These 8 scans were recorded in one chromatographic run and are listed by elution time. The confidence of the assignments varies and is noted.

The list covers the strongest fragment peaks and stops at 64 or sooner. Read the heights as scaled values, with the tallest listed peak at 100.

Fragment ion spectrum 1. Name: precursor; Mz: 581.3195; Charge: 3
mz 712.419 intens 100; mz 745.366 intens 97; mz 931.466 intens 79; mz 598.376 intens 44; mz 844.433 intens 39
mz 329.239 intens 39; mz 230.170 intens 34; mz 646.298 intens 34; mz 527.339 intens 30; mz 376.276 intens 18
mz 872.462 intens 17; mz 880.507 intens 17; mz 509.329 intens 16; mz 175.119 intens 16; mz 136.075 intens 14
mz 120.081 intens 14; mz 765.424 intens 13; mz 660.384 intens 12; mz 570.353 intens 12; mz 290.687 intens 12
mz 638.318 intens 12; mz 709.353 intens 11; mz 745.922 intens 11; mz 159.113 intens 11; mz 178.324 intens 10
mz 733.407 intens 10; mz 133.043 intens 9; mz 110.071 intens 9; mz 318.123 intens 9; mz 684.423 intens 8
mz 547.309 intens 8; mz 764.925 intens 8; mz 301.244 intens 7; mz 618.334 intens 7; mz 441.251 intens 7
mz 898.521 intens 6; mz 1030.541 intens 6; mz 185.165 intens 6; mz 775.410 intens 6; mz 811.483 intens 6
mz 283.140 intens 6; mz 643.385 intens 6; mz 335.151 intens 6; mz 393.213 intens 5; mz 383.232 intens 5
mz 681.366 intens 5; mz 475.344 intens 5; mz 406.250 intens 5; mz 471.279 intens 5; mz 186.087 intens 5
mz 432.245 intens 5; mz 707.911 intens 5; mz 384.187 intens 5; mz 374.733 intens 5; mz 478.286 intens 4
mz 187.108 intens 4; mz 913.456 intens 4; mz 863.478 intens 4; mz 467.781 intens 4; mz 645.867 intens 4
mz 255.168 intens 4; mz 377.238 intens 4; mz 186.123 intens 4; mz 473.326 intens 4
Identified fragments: 175.119 is y1 +R; 335.151 is y2 +C[Carbamidomethyl]; 646.298 is y5 +D[Dehydrated]LT; 745.366 is y6 +V; 844.433 is y7 +V; 931.466 is y8 +S; 1030.541 is y9 +V; 329.239 is b1 +[TMT6plex]-V; 527.339 is b3 +PT; 598.376 is b4 +A; 712.419 is b5 +N; 811.483 is b6 +V; 898.521 is b7 +S; 318.123 is y2-NH3; 913.456 is y8-H2O; 509.329 is b3-H2O; 880.507 is b7-H2O; 301.244 is a1; 684.423 is a5; 159.113 is internal VS-CO; 186.087 is internal AN; 187.108 is internal VS; 384.187 is internal PTAN; 133.043 is imm C(cam); 230.170 is intact tag
Top hit: [TMT6plex]-VPTANVSVVD[Dehydrated]LTC[Carbamidomethyl]R (prob. 60%); else [TMT6plex]-VPTANVSVVDLT[Dehydrated]C[Carbamidomethyl]R (prob. 25%)
Positional isomers that this scan does not fully resolve.
Measured neutral mass: 1740.937 Da

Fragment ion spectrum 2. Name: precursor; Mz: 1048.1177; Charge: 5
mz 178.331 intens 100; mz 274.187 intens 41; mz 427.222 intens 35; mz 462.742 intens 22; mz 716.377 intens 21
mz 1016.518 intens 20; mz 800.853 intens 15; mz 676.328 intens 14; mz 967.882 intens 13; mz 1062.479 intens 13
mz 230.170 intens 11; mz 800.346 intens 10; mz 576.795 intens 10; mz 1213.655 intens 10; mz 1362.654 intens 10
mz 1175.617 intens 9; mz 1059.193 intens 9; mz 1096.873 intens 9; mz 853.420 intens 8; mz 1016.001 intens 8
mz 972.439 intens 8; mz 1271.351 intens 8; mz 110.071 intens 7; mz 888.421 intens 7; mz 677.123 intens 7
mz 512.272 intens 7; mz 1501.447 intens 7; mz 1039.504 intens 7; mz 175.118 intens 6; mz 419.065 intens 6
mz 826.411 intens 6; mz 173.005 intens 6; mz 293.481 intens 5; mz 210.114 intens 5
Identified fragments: 175.118 is y1 +R; 274.187 is y2 +V; 676.328 is y6; 888.421 is y8 +PD; 1062.479 is y10 +SS; 716.377 is b4; 853.420 is b5 +H; 427.222 is b5++; 462.742 is b6++ +A; 512.272 is b7++ +V; 576.795 is b8++ +E; 800.346 is b12++; 110.071 is imm H; 230.170 is intact tag; 800.853 is b12++ iso1
Top hit: [TMT6plex]-Q[Deamidated]QTQHAVEGDC[Carbamidomethyl]DIHVLK[TMT6plex]QDGQFSVLFTK[TMT6plex]C[Carbamidomethyl]DSSPDSAEDVR as its M+1 isotope (prob. 50%); else [TMT6plex]-QQTQ[Deamidated]HAVEGDC[Carbamidomethyl]DIHVLK[TMT6plex]QDGQFSVLFTK[TMT6plex]C[Carbamidomethyl]DSSPDSAEDVR as its M+1 isotope (prob. 20%); else [TMT6plex]-QQ[Deamidated]TQHAVEGDC[Carbamidomethyl]DIHVLK[TMT6plex]QDGQFSVLFTK[TMT6plex]C[Carbamidomethyl]DSSPDSAEDVR as its M+1 isotope (prob. 15%)
Measured neutral mass: 5235.552 Da (M+1 peak)

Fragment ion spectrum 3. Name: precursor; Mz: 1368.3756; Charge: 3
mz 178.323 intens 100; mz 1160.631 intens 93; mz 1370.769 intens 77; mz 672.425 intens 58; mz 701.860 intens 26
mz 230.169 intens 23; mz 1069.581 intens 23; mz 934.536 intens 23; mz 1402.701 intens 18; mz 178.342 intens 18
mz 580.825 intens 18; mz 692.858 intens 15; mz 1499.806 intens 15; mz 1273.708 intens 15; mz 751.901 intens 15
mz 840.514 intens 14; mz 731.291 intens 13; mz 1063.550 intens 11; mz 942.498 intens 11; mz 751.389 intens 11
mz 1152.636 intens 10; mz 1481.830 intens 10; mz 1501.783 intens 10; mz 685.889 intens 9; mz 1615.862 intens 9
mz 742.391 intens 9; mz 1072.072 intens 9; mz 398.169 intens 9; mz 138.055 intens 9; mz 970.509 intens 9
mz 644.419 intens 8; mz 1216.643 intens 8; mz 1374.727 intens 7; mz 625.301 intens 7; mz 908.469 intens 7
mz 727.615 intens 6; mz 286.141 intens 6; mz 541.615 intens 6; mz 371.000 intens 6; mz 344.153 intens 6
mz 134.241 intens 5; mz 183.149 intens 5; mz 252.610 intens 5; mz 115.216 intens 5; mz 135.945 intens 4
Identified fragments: 934.536 is y6; 1160.631 is y8 +PE; 580.825 is y8++; 1273.708 is y9 +L; 1370.769 is y10 +P; 685.889 is y10++; 1499.806 is y11 +E; 672.425 is b5; 840.514 is b7 +PA; 1069.581 is b10 +GGD; 1216.643 is b11 +F; 1402.701 is b13 +GE; 701.860 is b13++; 1501.783 is b14 +V; 751.389 is b14++; 908.469 is b17++ +LNS; 1481.830 is y11-H2O; 692.858 is b13-H2O++; 742.391 is b14-H2O++; 970.509 is b19-H2O++; 1063.550 is b21-NH3++; 286.141 is internal GEV; 344.153 is internal NSAA; 398.169 is internal PAGGD; 230.169 is intact tag
Top hit: VGGTK[TMT6plex]PAGGDFGEVLNSAANASATTTEPLPEK[TMT6plex]TQESL (prob. 90%)
Chemical formula: C171[13C]8H290N44[15N]2O63 | Calculated monoisotopic mass: 4102.1112 Da | Measured neutral mass: 4102.105 Da | Residues the ladder does not order: V1-K5, P6-A7, G8-D10, G12-E13, L15-S17, A18-T26, P30-E31, K32-L37

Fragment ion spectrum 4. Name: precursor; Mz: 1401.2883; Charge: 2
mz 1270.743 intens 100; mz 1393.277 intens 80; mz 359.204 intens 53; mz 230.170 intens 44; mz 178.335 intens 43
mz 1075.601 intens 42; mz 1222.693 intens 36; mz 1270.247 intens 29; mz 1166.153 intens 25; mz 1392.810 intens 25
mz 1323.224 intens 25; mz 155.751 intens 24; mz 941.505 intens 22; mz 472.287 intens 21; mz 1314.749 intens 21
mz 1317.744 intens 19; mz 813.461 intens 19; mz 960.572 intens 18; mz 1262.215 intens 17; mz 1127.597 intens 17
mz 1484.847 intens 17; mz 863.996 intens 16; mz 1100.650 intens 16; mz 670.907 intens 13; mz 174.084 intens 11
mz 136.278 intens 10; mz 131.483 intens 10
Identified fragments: 359.204 is y3 +PSR; 472.287 is y4 +L; 813.461 is y7 +NNL; 941.505 is y8 +Q; 1127.597 is y9 +W; 1484.847 is y10 +K[TMT6plex]; 863.996 is y12++ +LE; 1270.247 is y17++; 960.572 is b6; 1075.601 is b7 +D; 1262.215 is b17-NH3++; 230.170 is intact tag
Top hit: FDVQLK[TMT6plex]DLEK[TMT6plex]WQNNLLPSR (prob. 99%)
Chemical formula: C122[13C]8H207N31[15N]2O35 | Calculated monoisotopic mass: 2800.5641 Da | Measured neutral mass: 2800.562 Da | Residues the ladder does not order: F1-D2, V3-K6, L8-E9, N13-L15, P17-R19

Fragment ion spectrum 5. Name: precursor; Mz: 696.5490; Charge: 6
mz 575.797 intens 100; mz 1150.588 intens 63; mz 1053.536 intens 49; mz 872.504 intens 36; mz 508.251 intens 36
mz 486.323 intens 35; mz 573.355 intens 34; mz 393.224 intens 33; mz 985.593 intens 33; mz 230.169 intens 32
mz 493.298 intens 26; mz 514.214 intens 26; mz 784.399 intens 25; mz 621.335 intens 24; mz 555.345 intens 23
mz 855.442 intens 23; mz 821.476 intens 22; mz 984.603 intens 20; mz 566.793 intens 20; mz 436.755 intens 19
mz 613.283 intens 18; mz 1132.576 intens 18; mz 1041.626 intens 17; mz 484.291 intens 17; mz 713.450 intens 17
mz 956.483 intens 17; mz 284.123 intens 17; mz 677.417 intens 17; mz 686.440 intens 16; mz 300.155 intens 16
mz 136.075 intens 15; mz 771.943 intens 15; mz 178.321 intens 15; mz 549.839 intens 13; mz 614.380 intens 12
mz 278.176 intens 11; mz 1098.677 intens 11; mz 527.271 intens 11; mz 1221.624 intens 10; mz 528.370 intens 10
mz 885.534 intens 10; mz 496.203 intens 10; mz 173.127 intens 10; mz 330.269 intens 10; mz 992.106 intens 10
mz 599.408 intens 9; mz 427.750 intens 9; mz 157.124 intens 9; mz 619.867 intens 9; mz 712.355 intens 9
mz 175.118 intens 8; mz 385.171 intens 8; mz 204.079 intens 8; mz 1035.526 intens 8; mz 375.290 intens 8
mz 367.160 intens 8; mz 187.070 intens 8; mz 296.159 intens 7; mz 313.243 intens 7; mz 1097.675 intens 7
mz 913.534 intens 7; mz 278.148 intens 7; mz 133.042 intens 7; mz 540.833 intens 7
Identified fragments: 175.118 is y1 +R; 393.224 is y3 +FA; 508.251 is y4 +D; 621.335 is y5 +I; 784.399 is y6 +Y; 855.442 is y7 +A; 956.483 is y8 +T; 1053.536 is y9 +P; 527.271 is y9++; 1150.588 is y10 +P; 575.797 is y10++; 1221.624 is y11 +A; 486.323 is b2 +K[TMT6plex]Q; 573.355 is b3 +S; 686.440 is b4 +L; 872.504 is b6 +GE; 436.755 is b6++; 985.593 is b7 +L; 493.298 is b7++; 1098.677 is b8 +I; 549.839 is b8++; 992.106 is b15++; 1035.526 is y9-H2O; 1132.576 is y10-H2O; 566.793 is y10-H2O++; 555.345 is b3-H2O; 278.176 is b3-H2O++; 427.750 is b6-H2O++; 484.291 is b7-H2O++; 540.833 is b8-H2O++; 619.867 is b10-H2O++; 330.269 is a1; 187.070 is internal GE; 278.148 is internal PPT-H2O; 284.123 is internal PAD; 296.159 is internal PPT; 300.155 is internal LGE; 385.171 is internal PADT; 514.214 is internal PADTE; 528.370 is internal AK[TMT6plex]V; 599.408 is internal AAK[TMT6plex]V; 613.283 is internal PADTEV; 614.380 is internal NAAK[TMT6plex]; 133.042 is imm C(cam); 136.075 is imm Y; 230.169 is intact tag
Top hit: K[TMT6plex]QSLGELIGTLNAAK[TMT6plex]VPADTEVVC[Carbamidomethyl]APPTAYIDFAR (prob. 95%)
Chemical formula: C181[13C]8H307N45[15N]2O56S | Calculated monoisotopic mass: 4173.2550 Da | Measured neutral mass: 4173.250 Da | Residues the ladder does not order: K1-Q2, G5-E6, G9-K15, V16-C24, F33-A34

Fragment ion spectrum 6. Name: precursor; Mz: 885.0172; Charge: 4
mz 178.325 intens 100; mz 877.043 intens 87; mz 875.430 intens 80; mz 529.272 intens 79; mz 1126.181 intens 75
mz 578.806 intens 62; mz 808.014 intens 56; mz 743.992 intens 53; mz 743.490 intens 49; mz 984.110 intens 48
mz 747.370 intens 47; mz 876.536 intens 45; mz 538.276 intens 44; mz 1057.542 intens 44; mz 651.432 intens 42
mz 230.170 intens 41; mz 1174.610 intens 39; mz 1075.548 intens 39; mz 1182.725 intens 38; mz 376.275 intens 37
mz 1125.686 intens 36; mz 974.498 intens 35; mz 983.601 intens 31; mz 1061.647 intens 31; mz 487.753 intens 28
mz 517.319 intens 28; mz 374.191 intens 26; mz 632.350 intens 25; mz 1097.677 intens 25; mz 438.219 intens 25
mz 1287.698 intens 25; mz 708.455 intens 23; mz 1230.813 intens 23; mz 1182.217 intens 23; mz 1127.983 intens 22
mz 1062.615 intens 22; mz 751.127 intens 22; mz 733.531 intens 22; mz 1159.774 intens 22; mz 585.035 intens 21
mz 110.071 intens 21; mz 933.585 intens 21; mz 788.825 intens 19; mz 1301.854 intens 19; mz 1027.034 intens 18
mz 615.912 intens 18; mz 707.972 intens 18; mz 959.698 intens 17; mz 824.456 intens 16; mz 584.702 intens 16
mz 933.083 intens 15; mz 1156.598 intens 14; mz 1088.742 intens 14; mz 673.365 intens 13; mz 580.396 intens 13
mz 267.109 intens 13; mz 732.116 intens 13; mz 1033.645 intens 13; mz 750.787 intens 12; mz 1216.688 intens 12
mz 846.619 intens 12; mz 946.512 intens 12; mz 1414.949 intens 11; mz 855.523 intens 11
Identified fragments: 376.275 is y1 +K[TMT6plex]; 733.531 is y2 +K[TMT6plex]; 846.619 is y3 +L; 959.698 is y4 +L; 1088.742 is y5 +E; 1159.774 is y6 +A; 580.396 is y6++; 1230.813 is y7 +A; 615.912 is y7++; 1301.854 is y8 +A; 651.432 is y8++; 1414.949 is y9 +L; 707.972 is y9++; 743.490 is y10++ +A; 808.014 is y11++ +E; 876.536 is y12++ +H; 584.702 is y12+++; 933.083 is y13++ +L; 983.601 is y14++ +T; 1061.647 is y16++ +GV; 1125.686 is y18++ +GA; 750.787 is y18+++; 1182.217 is y19++ +I; 517.319 is b2 +[TMT6plex]-SK[Lactyl]; 632.350 is b3 +D; 747.370 is b4 +D; 374.191 is b4++; 875.430 is b5 +Q; 438.219 is b5++; 974.498 is b6 +V; 487.753 is b6++; 1075.548 is b7 +T; 538.276 is b7++; 1174.610 is b8 +V; 1287.698 is b9 +I; 1057.542 is b7-H2O; 529.272 is b7-H2O++; 1156.598 is b8-H2O; 578.806 is b8-H2O++; 267.109 is internal HE; 110.071 is imm H; 230.170 is intact tag; 585.035 is y12+++ iso1; 743.992 is y10++ iso1; 751.127 is y18+++ iso1; 877.043 is y12++ iso1; 933.585 is y13++ iso1; 984.110 is y14++ iso1; 1126.181 is y18++ iso1; 1182.725 is y19++ iso1
Top hit: [TMT6plex]-SK[Lactyl]DDQVTVIGAGVTLHEALAAAELLK[TMT6plex]K[TMT6plex] (prob. 75%)
Measured neutral mass: 3536.040 Da

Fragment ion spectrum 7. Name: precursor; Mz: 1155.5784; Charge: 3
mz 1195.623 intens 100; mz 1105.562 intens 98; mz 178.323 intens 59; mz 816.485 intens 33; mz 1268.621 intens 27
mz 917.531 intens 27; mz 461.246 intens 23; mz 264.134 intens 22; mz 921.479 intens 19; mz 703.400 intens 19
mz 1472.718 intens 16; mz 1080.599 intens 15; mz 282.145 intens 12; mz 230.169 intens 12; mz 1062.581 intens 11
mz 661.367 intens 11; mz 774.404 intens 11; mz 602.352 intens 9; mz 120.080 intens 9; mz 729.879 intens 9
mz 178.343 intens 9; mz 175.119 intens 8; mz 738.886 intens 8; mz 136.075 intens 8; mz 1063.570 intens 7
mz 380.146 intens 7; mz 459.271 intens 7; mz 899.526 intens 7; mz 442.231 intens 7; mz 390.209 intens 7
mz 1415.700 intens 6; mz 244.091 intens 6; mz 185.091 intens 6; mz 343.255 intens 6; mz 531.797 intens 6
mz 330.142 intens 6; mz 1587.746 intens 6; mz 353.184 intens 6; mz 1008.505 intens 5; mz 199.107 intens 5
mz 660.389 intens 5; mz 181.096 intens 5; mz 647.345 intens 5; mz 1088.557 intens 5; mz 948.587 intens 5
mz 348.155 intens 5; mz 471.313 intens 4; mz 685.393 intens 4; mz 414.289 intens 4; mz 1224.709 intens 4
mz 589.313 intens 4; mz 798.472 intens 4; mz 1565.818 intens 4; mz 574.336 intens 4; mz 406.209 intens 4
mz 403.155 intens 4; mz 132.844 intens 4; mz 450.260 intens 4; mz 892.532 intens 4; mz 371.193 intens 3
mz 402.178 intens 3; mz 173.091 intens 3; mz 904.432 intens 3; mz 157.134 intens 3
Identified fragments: 175.119 is y1 +R; 390.209 is y3 +TN; 461.246 is y4 +A; 574.336 is y5 +I; 661.367 is y6 +S; 921.479 is y8 +PY; 1008.505 is y9 +S; 1105.562 is y10 +P; 1268.621 is y11 +Y; 1415.700 is y12 +F; 1472.718 is y13 +G; 1587.746 is y14 +N[Deamidated]; 343.255 is b1 +[TMT6plex]-L; 414.289 is b2 +A; 471.313 is b3 +G; 602.352 is b4 +M; 703.400 is b5 +T; 816.485 is b6 +L; 917.531 is b7 +T; 1080.599 is b8 +Y; 1195.623 is b9 +D; 1565.818 is b13; 685.393 is b5-H2O; 798.472 is b6-H2O; 899.526 is b7-H2O; 1062.581 is b8-H2O; 173.091 is internal TA; 181.096 is internal PT-H2O; 185.091 is internal PS; 199.107 is internal PT; 244.091 is internal QN[Deamidated]; 264.134 is internal PSP-H2O; 282.145 is internal PSP; 330.142 is internal YPS-H2O; 348.155 is internal YPS; 371.193 is internal PTTA; 380.146 is internal TYD; 442.231 is internal PTTAA; 120.080 is imm F; 136.075 is imm Y; 230.169 is intact tag
Top hit: [TMT6plex]-LAGMTLTYDPTTAAIQN[Deamidated]GFYPSPYSIATNR (prob. 90%)
Chemical formula: C153[13C]4H239N36[15N]O49S | Calculated monoisotopic mass: 3463.7173 Da | Measured neutral mass: 3463.713 Da | Residues the ladder does not order: P10-A13, A14-Q16, P23-Y24, T28-N29

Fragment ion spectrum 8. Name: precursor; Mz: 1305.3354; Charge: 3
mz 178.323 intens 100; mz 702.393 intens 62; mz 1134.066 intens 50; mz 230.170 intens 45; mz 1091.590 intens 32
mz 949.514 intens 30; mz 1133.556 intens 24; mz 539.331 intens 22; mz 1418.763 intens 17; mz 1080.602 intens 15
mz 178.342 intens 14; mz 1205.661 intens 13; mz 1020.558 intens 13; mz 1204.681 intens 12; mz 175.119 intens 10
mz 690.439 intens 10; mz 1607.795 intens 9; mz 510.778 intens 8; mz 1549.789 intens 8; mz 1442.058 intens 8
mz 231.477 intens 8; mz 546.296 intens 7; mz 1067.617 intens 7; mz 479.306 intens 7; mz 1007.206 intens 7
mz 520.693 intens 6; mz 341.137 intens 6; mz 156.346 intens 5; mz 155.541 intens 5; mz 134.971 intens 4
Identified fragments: 175.119 is y1 +R; 539.331 is y5; 702.393 is y6 +Y; 1133.556 is y18++; 690.439 is b3 +[TMT6plex]-FLK[Lactyl]; 949.514 is b6 +SGD; 1020.558 is b7 +A; 510.778 is b7++; 1091.590 is b8 +A; 546.296 is b8++; 1204.681 is b9 +I; 1418.763 is b11 +VD; 1549.789 is b12 +M; 1080.602 is b16++; 230.170 is intact tag; 1134.066 is y18++ iso1
Top hit: [TMT6plex]-FLK[Lactyl]SGDAAIVDMVPGK[TMT6plex]PMC[Carbamidomethyl]VESFSDYPPLGR (prob. 40%)
Measured neutral mass: 3912.984 Da

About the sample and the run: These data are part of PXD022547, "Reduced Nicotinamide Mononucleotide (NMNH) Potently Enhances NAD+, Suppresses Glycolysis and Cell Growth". Sample origin: Homo sapiens. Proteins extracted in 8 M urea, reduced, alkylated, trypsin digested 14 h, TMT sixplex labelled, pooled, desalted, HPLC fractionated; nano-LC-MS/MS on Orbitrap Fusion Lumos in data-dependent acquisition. Sample details: material: cultured cells. Cleaved with trypsin. Fragment spectra were generated by HCD and measured on Orbitrap Fusion Lumos.